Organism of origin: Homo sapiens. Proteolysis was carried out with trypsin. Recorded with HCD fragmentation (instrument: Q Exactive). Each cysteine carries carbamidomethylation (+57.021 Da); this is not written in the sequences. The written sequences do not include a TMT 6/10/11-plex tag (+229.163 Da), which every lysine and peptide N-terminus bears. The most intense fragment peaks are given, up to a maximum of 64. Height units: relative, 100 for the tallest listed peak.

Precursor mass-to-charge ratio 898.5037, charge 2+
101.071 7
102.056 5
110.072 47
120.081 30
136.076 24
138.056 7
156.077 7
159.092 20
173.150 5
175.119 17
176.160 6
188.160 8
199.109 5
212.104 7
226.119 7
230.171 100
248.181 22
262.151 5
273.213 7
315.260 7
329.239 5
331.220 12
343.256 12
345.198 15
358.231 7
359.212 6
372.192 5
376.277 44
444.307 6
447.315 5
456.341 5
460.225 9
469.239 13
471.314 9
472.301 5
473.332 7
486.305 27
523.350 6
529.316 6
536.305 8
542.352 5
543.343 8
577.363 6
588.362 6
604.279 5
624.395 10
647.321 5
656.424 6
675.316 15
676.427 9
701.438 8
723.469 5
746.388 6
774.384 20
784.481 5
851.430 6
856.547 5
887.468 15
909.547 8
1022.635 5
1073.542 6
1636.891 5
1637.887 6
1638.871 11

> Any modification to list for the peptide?
No modification to report.

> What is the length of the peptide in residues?
12 residues long.

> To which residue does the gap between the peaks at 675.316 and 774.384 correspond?
Gap: 99.068 | Match: valine (V) | Residue mass: 99.068

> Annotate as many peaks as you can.
| m/z | ion |
|---|---|
| 376.277 | y1 |
| 523.350 | y2 |
| 624.395 | y3 |
| 723.469 | y4 |
| 909.547 | y5 |
| 1022.635 | y6 |
| 345.198 | b1 |
| 460.225 | b2 |
| 604.279 | b4 |
| 675.316 | b5 |
| 774.384 | b6 |
| 887.468 | b7 |
| 1073.542 | b8 |
| 588.362 | y8-NH3^2 |
| 647.321 | a5 |
| 746.388 | a6 |
| 120.081 | immonium F |
| 159.092 | immonium W |
| 230.171 | intact tag |

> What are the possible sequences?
{"DDGSAVIWVTFK": 0.99}

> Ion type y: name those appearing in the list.
y1, y2, y3, y4, y5 and y6.

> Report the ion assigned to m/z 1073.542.
At m/z 1073.542: b8, corresponding to the first 8 residues (DDGSAVIW), charge 1+.

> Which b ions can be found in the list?
b1, b2, b4, b5, b6, b7 and b8.

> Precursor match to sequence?
The deviation from the calculated m/z of 898.5034 is +0.4 ppm.